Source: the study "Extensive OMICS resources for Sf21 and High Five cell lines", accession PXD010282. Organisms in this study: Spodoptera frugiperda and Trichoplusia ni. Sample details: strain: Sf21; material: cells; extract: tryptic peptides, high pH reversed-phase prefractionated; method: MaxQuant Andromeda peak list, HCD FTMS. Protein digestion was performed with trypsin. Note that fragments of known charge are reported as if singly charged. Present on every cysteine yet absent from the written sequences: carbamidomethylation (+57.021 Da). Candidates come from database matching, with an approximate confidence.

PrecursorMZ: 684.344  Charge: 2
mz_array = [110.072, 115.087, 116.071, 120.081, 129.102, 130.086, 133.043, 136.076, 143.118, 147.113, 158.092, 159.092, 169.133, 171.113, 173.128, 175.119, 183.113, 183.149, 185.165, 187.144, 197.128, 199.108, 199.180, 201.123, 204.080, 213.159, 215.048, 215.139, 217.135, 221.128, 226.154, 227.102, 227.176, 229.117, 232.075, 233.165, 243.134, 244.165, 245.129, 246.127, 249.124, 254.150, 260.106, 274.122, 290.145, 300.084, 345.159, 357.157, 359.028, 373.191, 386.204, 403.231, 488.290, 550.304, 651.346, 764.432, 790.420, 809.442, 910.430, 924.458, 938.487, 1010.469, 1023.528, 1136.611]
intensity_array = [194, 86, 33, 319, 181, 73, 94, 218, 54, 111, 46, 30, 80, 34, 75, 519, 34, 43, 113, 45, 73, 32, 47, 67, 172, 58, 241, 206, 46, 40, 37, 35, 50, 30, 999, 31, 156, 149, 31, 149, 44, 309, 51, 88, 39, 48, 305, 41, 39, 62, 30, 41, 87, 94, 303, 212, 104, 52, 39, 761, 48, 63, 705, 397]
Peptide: ACIVCITFLDR (confidence 99%)
Mods: only the fixed ones
Chemical formula: C59H98N16O17S2
Calculated mass: 1366.6737 Da
Cleavages seen: 9 of 10
Ion assignments: y1 175.119; y2 290.145; y3 403.231; y4 550.304; y5 651.346; y6 764.432; y7 924.458; y8 1023.528; y9 1136.611; b2 232.075; b3 345.159; y1-NH3 158.092; y3-NH3 386.204; a2 204.080; internal IV-CO 185.165; internal IT-CO 187.144; internal IT-H2O 197.128; internal LD-CO 201.123; internal IV 213.159; internal IT 215.139; internal TF-CO 221.128; internal LD 229.117; internal CI-CO 246.127; internal TF 249.124; internal VC 260.106; internal CI 274.122; internal CIV 373.191; imm F 120.081; imm C(cam) 133.043